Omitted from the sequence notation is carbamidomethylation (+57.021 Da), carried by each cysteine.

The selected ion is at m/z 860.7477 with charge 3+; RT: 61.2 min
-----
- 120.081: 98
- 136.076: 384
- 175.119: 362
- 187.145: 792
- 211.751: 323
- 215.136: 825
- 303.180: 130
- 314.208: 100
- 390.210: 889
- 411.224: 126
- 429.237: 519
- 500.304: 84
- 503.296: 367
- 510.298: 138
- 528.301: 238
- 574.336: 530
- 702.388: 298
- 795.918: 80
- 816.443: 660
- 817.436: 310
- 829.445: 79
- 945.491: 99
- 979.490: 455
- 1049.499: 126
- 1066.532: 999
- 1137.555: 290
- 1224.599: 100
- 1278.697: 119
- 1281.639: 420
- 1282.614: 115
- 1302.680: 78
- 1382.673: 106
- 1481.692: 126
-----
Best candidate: TLVDVYGFTDSTGSASYNQALSQR
Estimated probability: 99%
Runners-up: none found
Elemental formula: C111H170N30O41
Calculated monoisotopic mass: 2579.2140 Da
Precursor error: +2.8 ppm
Explained intensity: 86%
Backbone bonds with an ion: 17 of 23
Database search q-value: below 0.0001
Species: Brucella abortus
Peak annotations: {"imm F": 120.08, "imm Y": 136.08, "y1": 175.12, "a2": 187.15, "b2": 215.14, "y2": 303.18, "b3": 314.21, "y3": 390.21, "b4-H2O": 411.22, "b4": 429.24, "y4": 503.30, "b5-H2O": 510.30, "b5": 528.30, "y5": 574.34, "y6": 702.39, "y7": 816.44, "y8": 979.49, "y9-NH3": 1049.50, "y9": 1066.53, "y10": 1137.56, "y11": 1224.60, "y12": 1281.64, "y13": 1382.67}

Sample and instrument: Derived from Brucella abortus. Conditions of this sample: strain: 104-M; material: cells. The peptides result from digestion with trypsin. Data were collected on Q Exactive.